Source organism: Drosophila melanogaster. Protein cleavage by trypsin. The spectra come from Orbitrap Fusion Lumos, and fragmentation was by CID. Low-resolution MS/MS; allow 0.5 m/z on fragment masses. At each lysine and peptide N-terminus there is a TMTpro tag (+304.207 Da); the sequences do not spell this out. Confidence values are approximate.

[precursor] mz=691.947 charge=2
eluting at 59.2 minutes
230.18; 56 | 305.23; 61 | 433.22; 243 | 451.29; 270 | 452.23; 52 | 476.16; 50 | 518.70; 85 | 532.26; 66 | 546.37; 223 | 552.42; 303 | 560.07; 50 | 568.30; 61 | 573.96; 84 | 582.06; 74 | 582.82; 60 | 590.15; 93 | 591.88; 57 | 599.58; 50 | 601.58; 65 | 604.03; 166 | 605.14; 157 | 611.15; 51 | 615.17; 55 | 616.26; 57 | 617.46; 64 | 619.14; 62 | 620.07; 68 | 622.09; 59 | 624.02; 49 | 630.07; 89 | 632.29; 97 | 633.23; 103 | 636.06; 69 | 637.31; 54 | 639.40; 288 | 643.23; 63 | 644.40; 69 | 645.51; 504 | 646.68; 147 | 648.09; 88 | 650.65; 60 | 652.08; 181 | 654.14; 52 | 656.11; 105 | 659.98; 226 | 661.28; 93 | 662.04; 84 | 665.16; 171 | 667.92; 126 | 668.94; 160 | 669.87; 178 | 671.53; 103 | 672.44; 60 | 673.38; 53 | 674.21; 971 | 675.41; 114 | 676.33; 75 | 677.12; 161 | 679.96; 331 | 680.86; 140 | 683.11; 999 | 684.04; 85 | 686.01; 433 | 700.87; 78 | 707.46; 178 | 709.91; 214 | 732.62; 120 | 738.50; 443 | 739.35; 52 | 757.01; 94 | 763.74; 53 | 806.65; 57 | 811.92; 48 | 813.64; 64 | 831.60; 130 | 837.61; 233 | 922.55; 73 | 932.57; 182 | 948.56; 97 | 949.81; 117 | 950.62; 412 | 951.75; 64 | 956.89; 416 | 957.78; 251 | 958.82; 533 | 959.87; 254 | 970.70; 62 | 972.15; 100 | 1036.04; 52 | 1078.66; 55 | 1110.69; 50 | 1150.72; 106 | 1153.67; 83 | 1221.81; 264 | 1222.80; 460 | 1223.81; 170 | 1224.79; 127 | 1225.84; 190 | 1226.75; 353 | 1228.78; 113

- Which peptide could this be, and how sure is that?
  1. QLVSVTK	good

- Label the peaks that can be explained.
  433.22 [b1], 451.29 [y1], 452.23 [y1 isotope], 546.37 [b2], 552.42 [y2], 617.46 [a3], 645.51 [b3], 646.68 [b3 isotope], 683.11 [precursor-H2O 2+], 732.62 [b4], 738.50 [y4], 739.35 [y4 isotope], 813.64 [b5-H2O], 831.60 [b5], 837.61 [y5], 932.57 [b6], 950.62 [y6], 951.75 [y6 isotope]

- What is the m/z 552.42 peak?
  That's y2 at m/z 552.42, in other words the last 2 residues (TK), charge 1+.

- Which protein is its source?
  Heat shock protein 83 (Hsp83, P02828), residues 525 to 531.